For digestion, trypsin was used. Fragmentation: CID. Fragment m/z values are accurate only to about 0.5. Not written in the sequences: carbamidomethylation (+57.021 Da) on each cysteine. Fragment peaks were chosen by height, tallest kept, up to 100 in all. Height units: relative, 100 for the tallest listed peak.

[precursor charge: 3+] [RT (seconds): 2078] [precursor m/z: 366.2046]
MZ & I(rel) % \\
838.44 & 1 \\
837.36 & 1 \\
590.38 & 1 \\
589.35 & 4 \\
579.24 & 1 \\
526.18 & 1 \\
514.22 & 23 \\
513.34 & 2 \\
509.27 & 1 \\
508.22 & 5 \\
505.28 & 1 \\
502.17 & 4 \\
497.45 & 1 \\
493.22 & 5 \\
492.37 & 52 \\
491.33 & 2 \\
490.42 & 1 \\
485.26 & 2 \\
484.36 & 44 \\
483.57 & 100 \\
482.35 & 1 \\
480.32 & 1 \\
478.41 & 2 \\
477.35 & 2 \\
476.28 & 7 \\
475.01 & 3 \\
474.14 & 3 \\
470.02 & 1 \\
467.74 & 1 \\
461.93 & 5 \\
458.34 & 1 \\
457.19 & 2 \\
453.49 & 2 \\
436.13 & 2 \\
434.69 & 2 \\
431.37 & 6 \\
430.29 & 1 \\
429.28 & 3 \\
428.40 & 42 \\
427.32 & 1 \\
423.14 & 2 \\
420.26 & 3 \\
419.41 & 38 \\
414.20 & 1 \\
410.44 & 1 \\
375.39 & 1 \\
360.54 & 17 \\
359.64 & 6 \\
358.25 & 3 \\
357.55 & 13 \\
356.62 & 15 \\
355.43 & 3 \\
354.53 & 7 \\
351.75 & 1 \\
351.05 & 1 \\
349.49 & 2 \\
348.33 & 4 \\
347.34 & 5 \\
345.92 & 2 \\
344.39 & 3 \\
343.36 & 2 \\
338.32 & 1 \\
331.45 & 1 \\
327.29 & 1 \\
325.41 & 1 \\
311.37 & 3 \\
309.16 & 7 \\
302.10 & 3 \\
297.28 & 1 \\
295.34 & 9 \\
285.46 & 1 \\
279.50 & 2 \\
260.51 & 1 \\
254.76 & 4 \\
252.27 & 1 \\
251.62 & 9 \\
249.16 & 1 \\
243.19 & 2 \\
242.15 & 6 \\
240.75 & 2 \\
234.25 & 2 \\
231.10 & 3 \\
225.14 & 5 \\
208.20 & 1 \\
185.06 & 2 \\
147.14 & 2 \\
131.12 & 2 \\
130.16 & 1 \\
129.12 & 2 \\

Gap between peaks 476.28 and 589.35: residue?
Gap of 113.07 observed, consistent with residue mass 113.08 for leucine or isoleucine (L/I).

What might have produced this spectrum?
{"IQEHLESLK": 0.99}

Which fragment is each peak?
147.14 -> y1, 347.34 -> y3, 476.28 -> y4, 589.35 -> y5, 295.34 -> y5^2, 428.40 -> y7^2, 492.37 -> y8^2, 508.22 -> b4, 254.76 -> b4^2, 311.37 -> b5^2, 419.41 -> b7^2, 225.14 -> b2-NH3, 360.54 -> parent-H2O^3, 477.35 -> y4 isotope, 509.27 -> b4 isotope, 590.38 -> y5 isotope

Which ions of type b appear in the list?
b4, b5 and b7.

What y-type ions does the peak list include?
y1, y3, y4, y5, y7 and y8.

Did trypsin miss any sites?
It has none.